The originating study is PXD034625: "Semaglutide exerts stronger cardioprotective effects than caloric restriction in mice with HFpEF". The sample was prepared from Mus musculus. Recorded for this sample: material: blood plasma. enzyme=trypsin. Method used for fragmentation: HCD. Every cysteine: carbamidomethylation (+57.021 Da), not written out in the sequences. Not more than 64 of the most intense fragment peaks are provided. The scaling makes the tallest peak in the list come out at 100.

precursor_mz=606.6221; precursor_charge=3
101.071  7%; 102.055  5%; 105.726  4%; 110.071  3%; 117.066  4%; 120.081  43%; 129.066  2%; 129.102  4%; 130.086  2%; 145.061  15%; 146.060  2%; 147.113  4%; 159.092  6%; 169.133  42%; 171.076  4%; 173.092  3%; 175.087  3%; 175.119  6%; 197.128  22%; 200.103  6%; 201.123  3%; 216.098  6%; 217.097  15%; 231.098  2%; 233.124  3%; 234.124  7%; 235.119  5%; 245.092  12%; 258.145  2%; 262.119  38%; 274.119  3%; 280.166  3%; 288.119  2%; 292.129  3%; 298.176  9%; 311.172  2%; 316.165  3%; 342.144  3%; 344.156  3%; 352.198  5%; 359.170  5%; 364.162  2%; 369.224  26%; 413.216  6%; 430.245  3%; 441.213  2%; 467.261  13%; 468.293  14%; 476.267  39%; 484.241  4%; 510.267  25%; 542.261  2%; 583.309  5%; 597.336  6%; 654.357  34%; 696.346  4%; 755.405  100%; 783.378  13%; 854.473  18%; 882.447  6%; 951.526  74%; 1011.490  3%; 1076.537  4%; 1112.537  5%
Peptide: SGAQATW(+3.99)TEVSWPHEK
Certainty: 40%
Other candidates: -
Peak annotations:
y4: 510.267
b2: 145.061
y6: 783.378
immonium Q: 101.071
b3: 216.098
immonium W: 159.092
y7: 882.447
y3: 413.216
y9: 1112.537
immonium E: 102.055
a2: 117.066
y1-H2O: 129.102
y5: 696.346
y1: 147.113
immonium H: 110.071
y8: 1011.490
b4: 344.156
y2-H2O: 258.145
y1-NH3: 130.086